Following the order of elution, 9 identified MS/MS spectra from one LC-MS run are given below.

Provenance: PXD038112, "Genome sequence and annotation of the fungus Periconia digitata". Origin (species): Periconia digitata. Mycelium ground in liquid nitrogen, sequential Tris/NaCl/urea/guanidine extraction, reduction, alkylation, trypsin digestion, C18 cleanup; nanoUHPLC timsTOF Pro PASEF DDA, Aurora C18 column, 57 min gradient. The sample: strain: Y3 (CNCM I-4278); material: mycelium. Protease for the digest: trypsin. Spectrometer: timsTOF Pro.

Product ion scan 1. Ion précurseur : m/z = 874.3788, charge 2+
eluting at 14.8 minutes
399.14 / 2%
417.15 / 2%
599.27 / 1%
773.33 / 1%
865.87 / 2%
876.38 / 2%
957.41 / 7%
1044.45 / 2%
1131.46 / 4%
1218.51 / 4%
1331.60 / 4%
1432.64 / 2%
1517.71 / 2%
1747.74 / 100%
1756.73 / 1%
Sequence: DDSVISSSPSNDTHMR
Reliability: fairly high, 90%
Modified residues: none
Elemental formula: C68H110N22O30S
Mass error: -2.8 ppm
Residues the ladder does not order: S3-V4, P9-S10, N11-R16
Ion assignments: 773.33: y6, 957.41: y8, 1044.45: y9, 1218.51: y11, 1331.60: y12, 1517.71: y14, 399.14: b4-H2O, 599.27: b6-H2O, 865.87: prec-NH3++, 1747.74: prec

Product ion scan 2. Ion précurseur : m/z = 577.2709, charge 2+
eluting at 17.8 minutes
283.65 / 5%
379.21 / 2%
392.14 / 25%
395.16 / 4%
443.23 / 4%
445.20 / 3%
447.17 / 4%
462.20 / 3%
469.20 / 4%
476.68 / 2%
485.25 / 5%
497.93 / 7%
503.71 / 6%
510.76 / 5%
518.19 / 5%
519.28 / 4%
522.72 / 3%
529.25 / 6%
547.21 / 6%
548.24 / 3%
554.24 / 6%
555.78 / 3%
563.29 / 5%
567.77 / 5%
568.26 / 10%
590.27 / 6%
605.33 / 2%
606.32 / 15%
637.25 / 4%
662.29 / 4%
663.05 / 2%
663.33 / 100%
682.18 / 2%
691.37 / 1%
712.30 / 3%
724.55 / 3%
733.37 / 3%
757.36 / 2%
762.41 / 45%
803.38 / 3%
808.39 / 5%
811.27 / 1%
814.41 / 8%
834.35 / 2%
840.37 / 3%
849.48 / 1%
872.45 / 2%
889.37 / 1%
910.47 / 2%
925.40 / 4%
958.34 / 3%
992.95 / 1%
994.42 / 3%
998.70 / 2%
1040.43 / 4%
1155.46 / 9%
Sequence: DEFVGSTVSGR
Reliability: fairly high, 90%
Modified residues: none
Elemental formula: C48H76N14O19
Mass error: -12.0 ppm
Residues the ladder does not order: D1-F3, T7-R11
Ion assignments: 519.28: y5, 606.32: y6, 663.33: y7, 762.41: y8, 392.14: b3, 548.24: b5, 510.76: y10-H2O++

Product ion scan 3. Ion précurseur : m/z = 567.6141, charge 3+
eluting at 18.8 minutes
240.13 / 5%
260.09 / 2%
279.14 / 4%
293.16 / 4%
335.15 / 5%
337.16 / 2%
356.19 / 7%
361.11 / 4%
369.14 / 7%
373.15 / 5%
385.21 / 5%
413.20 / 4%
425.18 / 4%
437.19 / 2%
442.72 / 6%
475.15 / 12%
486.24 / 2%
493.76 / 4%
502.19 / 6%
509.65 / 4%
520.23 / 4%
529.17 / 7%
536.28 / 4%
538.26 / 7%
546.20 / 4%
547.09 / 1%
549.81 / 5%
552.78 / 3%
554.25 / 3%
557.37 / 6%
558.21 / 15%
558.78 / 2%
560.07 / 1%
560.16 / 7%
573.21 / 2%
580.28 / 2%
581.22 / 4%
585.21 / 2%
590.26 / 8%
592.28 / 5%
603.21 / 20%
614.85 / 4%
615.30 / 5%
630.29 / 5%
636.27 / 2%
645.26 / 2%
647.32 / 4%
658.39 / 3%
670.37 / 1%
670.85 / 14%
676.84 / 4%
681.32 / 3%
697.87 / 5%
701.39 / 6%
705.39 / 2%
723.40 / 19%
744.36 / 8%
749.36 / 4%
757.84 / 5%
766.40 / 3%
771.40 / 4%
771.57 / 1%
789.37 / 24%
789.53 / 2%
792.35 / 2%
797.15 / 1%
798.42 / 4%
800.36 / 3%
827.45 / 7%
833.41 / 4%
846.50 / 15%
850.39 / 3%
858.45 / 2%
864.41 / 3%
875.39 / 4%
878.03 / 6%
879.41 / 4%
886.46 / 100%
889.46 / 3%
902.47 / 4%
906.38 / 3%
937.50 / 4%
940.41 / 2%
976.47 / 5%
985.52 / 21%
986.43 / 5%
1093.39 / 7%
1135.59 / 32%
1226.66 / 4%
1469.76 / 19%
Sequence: AC[+57.0215]ENAGIVPDEIKER
Reliability: high, 99%
Modified residues: carbamidomethylation on C2
Elemental formula: C70H117N21O26S
Mass error: +0.3 ppm
Residues the ladder does not order: A1-C2, P9-R15
Ion assignments: 886.46: y7, 985.52: y8, 549.81: y9++, 1226.66: y11, 670.85: y12++, 1469.76: y13, 361.11: b3, 475.15: b4, 546.20: b5, 603.21: b6, 771.40: y6-H2O, 529.17: b5-NH3, 585.21: b6-H2O, 356.19: NAGI internal

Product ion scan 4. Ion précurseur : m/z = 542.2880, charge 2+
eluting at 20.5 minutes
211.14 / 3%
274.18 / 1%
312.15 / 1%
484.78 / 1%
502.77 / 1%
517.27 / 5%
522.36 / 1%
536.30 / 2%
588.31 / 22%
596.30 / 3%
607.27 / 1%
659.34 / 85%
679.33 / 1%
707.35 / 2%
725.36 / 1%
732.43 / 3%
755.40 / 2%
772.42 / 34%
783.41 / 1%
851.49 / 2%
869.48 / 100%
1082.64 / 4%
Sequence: DVPLAANEVR
Reliability: high, 99%
Modified residues: none
Elemental formula: C46H78N14O16
Mass error: -9.8 ppm
Residues the ladder does not order: N7-E8, V9-R10
Ion assignments: 274.18: y2, 517.27: y4, 588.31: y5, 659.34: y6, 772.42: y7, 869.48: y8, 484.78: y9++, 312.15: b3, 755.40: y7-NH3, 596.30: PLAANE internal

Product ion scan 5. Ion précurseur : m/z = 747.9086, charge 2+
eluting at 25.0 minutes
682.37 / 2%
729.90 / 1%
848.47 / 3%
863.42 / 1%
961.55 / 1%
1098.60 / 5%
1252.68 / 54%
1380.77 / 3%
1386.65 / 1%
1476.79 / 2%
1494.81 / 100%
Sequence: LEPGHITDALVTTK
Reliability: fairly high, 90%
Modified residues: none
Elemental formula: C66H111N17O22
Mass error: -4.2 ppm
Residues the ladder does not order: L1-E2, P3-G4, T7-D8, A9-K14
Ion assignments: 848.47: y8, 961.55: y9, 1098.60: y10, 1252.68: y12, 863.42: b8, 682.37: y13-H2O++, 1494.81: prec

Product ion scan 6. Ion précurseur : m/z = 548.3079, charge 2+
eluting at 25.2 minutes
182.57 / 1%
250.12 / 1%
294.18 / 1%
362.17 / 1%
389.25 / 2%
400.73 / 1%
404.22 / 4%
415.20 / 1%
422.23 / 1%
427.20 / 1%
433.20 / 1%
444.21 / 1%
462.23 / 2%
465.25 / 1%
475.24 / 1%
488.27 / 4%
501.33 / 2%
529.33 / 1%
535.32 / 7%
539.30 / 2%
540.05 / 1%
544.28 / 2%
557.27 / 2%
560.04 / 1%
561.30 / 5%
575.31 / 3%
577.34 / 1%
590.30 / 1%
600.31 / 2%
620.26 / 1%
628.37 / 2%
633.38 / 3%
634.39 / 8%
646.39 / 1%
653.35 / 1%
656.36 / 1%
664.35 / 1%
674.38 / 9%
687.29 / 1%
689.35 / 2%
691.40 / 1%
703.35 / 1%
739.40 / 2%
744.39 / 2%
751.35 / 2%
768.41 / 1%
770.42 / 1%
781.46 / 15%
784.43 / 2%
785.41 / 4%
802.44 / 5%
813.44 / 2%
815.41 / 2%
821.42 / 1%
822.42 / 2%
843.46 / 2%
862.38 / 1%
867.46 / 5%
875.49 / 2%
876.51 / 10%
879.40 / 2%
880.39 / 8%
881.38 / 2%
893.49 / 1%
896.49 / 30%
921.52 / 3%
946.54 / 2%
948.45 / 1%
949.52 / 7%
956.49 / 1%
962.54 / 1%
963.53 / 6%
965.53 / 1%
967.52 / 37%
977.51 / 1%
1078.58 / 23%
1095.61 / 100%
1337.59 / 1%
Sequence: KADFVLQFK
Reliability: high, 99%
Modified residues: none
Elemental formula: C53H82N12O13
Mass error: -10.2 ppm
Residues the ladder does not order: none
Ion assignments: 294.18: y2, 535.32: y4, 634.39: y5, 781.46: y6, 896.49: y7, 967.52: y8, 462.23: b4, 561.30: b5, 674.38: b6, 802.44: b7, 949.52: b8, 544.28: b5-NH3, 784.43: b7-H2O, 785.41: b7-NH3, 646.39: a6, 539.30: prec-H2O++

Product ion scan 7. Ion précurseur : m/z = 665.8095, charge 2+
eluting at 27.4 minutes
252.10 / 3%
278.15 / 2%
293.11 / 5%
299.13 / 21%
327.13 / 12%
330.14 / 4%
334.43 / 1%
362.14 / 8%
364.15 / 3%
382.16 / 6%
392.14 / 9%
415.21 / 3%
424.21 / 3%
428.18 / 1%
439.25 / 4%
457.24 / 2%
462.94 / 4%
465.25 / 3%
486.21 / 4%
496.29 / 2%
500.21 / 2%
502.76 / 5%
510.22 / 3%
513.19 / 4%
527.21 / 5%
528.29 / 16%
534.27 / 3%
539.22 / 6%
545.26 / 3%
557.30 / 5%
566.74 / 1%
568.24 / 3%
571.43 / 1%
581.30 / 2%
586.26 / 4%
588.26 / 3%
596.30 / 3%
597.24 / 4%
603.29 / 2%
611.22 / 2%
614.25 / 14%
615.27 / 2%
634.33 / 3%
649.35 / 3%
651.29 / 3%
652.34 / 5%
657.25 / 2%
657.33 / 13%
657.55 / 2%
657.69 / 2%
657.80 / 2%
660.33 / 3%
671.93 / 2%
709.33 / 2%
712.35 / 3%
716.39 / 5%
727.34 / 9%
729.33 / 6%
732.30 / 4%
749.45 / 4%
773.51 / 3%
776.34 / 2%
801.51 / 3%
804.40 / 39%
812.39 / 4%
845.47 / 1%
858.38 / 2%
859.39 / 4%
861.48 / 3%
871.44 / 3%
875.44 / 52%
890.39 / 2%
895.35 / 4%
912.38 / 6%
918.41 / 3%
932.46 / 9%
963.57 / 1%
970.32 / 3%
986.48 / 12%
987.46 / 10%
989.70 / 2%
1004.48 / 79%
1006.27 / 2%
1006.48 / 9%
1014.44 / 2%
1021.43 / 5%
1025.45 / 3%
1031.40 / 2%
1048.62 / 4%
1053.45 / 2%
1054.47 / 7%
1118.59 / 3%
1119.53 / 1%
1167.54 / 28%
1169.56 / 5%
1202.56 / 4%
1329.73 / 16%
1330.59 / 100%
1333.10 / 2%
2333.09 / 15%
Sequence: YYEAFEHLMK
Reliability: high, 98%
Modified residues: none
Elemental formula: C63H87N13O17S
Mass error: -1.4 ppm
Residues the ladder does not order: H7-L8, M9-K10
Ion assignments: 278.15: y2, 528.29: y4, 657.33: y5, 804.40: y6, 875.44: y7, 1004.48: y8, 1167.54: y9, 327.13: b2, 527.21: b4, 1053.45: b8, 986.48: y8-H2O, 987.46: y8-NH3, 299.13: a2, 428.18: a3, 1330.59: prec, 364.15: YEA internal

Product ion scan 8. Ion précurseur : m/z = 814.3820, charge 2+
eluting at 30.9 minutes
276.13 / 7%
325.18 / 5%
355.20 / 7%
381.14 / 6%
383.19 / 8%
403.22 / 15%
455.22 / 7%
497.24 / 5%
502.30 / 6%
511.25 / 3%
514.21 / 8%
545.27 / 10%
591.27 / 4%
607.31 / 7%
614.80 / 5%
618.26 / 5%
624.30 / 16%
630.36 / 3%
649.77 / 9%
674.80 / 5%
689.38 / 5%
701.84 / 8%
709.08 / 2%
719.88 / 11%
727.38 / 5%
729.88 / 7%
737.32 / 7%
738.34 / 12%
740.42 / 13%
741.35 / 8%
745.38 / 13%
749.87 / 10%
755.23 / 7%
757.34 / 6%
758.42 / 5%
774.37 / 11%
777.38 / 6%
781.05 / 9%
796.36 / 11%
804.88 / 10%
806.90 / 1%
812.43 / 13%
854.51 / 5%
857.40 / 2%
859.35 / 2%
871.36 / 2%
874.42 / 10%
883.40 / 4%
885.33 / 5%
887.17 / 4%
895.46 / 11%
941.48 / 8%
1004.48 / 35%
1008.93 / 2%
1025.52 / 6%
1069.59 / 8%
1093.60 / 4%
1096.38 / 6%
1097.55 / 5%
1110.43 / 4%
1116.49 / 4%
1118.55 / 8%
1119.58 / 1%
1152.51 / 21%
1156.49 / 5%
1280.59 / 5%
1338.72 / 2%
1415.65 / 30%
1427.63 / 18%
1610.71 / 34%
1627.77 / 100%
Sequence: LSFQDYEDQVVER
Reliability: high, 99%
Modified residues: none
Elemental formula: C71H106N18O26
Mass error: -1.9 ppm
Residues the ladder does not order: L1-S2, V11-R13
Ion assignments: 403.22: y3, 502.30: y4, 630.36: y5, 745.38: y6, 874.42: y7, 1152.51: y9, 1280.59: y10, 1427.63: y11, 591.27: b5, 883.40: b7, 727.38: y6-H2O, 857.40: y7-NH3, 737.32: b6-NH3

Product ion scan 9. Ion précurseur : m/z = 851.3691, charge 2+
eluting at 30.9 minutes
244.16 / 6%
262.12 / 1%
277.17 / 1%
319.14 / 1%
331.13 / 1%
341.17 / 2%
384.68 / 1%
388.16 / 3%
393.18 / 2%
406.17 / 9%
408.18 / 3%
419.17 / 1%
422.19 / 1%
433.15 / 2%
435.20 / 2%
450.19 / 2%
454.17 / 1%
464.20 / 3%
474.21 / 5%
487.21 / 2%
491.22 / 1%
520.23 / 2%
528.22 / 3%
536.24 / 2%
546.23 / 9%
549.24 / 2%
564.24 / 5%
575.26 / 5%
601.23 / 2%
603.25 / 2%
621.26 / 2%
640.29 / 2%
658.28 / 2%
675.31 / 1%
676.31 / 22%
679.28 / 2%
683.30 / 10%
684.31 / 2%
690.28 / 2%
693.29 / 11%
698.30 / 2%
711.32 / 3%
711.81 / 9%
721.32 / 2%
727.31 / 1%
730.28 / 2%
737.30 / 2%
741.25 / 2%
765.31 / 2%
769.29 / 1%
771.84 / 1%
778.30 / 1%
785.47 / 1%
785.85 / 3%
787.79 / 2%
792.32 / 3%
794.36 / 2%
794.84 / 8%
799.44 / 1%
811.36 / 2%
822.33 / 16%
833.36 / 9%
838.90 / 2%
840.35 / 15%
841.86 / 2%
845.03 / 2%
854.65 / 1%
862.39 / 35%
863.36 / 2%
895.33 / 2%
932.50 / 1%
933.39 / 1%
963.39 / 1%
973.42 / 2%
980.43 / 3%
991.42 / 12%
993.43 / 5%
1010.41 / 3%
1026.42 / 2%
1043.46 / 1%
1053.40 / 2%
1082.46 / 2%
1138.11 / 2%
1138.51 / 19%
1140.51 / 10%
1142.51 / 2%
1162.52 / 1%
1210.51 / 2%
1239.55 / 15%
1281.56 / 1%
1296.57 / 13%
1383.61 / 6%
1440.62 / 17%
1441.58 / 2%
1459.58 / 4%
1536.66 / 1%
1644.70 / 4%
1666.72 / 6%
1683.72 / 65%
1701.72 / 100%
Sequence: GGFGSGTFEWTTDDPK
Reliability: high, 99%
Modified residues: none
Elemental formula: C76H104N18O27
Mass error: -4.8 ppm
Residues the ladder does not order: P15-K16
Ion assignments: 244.16: y2, 474.21: y4, 575.26: y5, 676.31: y6, 862.39: y7, 991.42: y8, 1138.51: y9, 1239.55: y10, 1296.57: y11, 1383.61: y12, 1440.62: y13, 794.36: y14++, 1644.70: y15, 262.12: b3, 319.14: b4, 406.17: b5, 564.24: b7, 711.32: b8, 840.35: b9, 1026.42: b10, 973.42: y8-H2O, 487.21: y8-H2O++, 640.29: y11-NH3++, 683.30: y12-H2O++, 711.81: y13-H2O++, 785.85: y14-NH3++, 388.16: b5-H2O, 546.23: b7-H2O, 693.29: b8-H2O, 822.33: b9-H2O, 1210.51: b12-H2O, 1701.72: prec